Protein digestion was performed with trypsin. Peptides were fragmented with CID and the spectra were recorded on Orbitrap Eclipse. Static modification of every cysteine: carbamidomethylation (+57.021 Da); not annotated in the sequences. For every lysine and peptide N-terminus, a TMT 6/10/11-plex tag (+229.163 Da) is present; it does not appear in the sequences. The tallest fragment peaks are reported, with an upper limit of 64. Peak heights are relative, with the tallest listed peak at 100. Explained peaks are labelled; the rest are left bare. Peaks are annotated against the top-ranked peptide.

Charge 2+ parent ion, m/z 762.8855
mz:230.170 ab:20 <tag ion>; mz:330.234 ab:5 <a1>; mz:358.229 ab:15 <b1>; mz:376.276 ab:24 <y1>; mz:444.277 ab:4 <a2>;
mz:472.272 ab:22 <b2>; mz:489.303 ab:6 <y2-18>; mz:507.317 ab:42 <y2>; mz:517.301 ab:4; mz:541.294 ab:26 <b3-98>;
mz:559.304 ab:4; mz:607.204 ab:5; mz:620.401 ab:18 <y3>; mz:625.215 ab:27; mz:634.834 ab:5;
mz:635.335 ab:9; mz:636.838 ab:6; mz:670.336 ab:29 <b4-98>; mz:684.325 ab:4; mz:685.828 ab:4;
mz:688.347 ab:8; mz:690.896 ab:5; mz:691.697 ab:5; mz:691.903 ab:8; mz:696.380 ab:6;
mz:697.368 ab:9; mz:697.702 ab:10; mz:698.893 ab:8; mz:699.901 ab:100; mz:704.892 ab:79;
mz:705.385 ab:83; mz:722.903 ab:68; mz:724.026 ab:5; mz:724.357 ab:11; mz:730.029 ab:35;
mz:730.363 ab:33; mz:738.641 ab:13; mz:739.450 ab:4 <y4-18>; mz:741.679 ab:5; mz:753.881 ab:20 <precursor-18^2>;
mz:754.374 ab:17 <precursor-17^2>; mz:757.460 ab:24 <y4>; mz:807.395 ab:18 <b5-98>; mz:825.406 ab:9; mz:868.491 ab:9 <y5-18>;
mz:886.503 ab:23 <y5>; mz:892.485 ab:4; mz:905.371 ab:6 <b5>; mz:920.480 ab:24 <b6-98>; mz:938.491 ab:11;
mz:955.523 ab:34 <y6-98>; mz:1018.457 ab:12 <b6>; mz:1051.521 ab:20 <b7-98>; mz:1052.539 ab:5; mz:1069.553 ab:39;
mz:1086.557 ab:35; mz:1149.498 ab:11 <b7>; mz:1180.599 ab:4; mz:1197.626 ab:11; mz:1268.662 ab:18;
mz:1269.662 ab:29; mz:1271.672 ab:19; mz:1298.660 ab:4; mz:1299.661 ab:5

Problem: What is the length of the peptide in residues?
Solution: The peptide has 8 residues.

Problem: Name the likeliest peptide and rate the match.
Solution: QNS(ph)EHIMK, confident

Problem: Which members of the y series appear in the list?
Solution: y1, y2, y3, y4 and y5.